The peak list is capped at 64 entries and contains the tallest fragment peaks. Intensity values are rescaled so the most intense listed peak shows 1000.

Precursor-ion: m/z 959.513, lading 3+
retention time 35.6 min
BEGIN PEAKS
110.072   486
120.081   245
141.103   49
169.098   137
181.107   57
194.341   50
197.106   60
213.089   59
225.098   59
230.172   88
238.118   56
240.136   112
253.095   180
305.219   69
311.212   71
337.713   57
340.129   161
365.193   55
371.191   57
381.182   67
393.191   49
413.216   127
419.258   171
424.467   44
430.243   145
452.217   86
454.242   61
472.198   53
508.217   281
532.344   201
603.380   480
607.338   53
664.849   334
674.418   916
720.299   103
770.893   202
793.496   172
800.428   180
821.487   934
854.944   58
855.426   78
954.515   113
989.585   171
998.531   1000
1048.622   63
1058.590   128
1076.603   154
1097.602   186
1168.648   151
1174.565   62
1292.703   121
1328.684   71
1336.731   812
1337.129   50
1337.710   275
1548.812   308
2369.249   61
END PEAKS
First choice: [TMTpro]-NLAAFPASHDPDPAAVPTPTATPSAR, fairly high
Modified residues: a TMTpro tag on the N-terminus
Share of listed intensity explained: 84%
Cleavages seen: 15 of 25
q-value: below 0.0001
Taxon: Mus musculus
Precursor neutral mass: 2875.517 Da
Labelled peaks: 430.243 (y4); 800.428 (y8); 998.531 (y10); 1097.602 (y11); 1168.648 (y12); 1336.731 (y14); 1548.812 (y16); 419.258 (b1); 532.344 (b2); 603.380 (b3); 674.418 (b4); 821.487 (b5); 989.585 (b7); 1076.603 (b8); 607.338 (b9^2); 1328.684 (b10); 664.849 (b10^2); 770.893 (b12^2); 854.944 (b14^2); 413.216 (y4-NH3); 1058.590 (b8-H2O); 793.496 (a5); 1048.622 (a8); 141.103 (int(PA-CO)); 169.098 (int(PA)); 213.089 (int(DP)); 225.098 (int(SH)); 240.136 (int(PAA)); 253.095 (int(HD)); 340.129 (int(SHD)); 371.191 (int(TPTA)); 393.191 (int(PASH)); 452.217 (int(PDPAA)); 508.217 (int(PASHD)); 110.072 (imm(H)); 120.081 (imm(F))

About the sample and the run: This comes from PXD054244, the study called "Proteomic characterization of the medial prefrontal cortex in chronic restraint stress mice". Sample organism: Mus musculus. The sample: material: medial prefrontal cortex. The peptides come from proteins digested with trypsin. Spectrometer: Orbitrap Fusion Lumos.